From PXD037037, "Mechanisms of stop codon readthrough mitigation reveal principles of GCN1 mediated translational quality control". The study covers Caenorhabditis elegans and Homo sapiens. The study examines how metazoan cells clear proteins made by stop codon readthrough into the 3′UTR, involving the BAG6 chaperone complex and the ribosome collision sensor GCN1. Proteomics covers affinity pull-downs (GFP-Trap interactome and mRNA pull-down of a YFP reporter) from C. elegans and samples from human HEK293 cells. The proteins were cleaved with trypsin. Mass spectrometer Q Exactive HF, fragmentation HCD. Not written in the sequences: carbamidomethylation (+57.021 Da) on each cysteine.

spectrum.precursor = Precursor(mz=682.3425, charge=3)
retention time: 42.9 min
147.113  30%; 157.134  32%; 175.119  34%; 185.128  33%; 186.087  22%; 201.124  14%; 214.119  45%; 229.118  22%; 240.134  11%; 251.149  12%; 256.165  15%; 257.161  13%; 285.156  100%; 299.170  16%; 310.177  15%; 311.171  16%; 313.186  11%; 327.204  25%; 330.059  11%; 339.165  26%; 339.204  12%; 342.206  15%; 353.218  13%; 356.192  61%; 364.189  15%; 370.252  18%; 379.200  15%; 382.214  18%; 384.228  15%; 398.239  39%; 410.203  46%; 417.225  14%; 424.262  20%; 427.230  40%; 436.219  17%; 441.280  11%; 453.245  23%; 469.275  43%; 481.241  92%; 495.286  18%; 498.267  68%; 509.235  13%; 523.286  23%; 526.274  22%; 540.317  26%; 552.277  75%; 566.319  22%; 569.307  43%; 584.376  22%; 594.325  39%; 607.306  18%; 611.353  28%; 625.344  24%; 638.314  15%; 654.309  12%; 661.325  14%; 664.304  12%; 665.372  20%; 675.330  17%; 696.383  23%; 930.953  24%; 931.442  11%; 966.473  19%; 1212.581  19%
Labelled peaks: y1 (175.119), y4 (526.274), y5 (625.344), y6 (696.383), y7++ (417.225), y15++ (930.953), y16++ (966.473), b2 (185.128), b10 (1212.581), b11++ (675.330), a2 (157.134)
Matches:
- LAEEVRQEQEHAVHVDR - strong
Explained intensity: 16%
Cleavages seen: 7 of 16
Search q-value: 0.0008
From protein: Myosin-1 (myo-1, P02567)
Location: 1772-1788
Organism: Caenorhabditis elegans